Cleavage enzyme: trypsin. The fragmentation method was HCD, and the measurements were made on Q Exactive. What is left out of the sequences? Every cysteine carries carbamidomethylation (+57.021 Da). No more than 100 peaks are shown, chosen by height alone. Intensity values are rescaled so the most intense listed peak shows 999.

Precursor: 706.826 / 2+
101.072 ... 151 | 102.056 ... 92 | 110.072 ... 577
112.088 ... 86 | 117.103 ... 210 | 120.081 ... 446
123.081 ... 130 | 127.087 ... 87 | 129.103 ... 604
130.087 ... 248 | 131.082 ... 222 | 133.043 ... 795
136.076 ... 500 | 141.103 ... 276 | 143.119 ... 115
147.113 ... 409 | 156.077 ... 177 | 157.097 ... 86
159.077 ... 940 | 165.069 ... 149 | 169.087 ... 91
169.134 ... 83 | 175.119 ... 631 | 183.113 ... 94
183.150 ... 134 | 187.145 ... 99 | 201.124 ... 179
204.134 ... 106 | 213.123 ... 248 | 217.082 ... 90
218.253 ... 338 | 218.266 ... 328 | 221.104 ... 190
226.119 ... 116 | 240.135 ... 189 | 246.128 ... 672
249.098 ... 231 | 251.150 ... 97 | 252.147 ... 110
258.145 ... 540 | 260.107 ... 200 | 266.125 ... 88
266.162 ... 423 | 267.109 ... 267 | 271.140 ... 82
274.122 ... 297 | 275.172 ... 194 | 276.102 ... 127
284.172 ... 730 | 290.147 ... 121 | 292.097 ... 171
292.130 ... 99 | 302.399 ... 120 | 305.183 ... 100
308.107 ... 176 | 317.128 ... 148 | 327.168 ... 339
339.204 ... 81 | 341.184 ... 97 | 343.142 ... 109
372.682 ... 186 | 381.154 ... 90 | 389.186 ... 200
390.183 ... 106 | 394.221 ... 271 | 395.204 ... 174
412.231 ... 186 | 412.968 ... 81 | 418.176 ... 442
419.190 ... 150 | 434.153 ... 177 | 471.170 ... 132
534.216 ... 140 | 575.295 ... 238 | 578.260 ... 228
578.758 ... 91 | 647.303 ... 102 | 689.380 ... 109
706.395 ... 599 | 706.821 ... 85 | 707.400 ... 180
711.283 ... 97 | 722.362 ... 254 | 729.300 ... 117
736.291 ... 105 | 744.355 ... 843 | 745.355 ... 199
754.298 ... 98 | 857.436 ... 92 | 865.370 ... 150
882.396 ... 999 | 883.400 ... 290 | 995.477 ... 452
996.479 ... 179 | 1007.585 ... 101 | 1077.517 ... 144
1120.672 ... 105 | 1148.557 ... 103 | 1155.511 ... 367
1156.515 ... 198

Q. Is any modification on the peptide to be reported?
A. Nope.

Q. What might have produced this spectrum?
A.
1) TGVCICFYQHK (prob. 99%)

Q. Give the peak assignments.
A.
imm(Q): 101.07
imm(H): 110.07
imm(F): 120.08
y1-H2O: 129.10
y1-NH3: 130.09
a2: 131.08
imm(C(cam)): 133.04
imm(Y): 136.08
y1: 147.11
b2: 159.08
b3-H2O: 240.14
b3: 258.15
y2-H2O: 266.16
y2: 284.17
internal GVC: 317.13
a4: 390.18
y3-H2O: 394.22
y3-NH3: 395.20
y3: 412.23
b4: 418.18
internal CIC: 434.15
internal CFY: 471.17
y4: 575.30
y8++: 578.26
y8++ M+1: 578.76
y5: 722.36
y6-NH3: 865.37
y6: 882.40
y6 M+1: 883.40
y7: 995.48
y7 M+1: 996.48
y8: 1155.51
y8 M+1: 1156.52

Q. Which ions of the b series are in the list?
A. b2, b3 and b4.

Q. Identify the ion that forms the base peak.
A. The ion y6 accounts for m/z 882.396: the last 6 residues (CFYQHK), charge 1+.

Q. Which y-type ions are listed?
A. y1, y2, y3, y4, y5, y6, y7 and y8.

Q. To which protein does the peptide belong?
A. Nucleolar RNA helicase 2 (DDX21, Q9NR30), residues 534 to 544.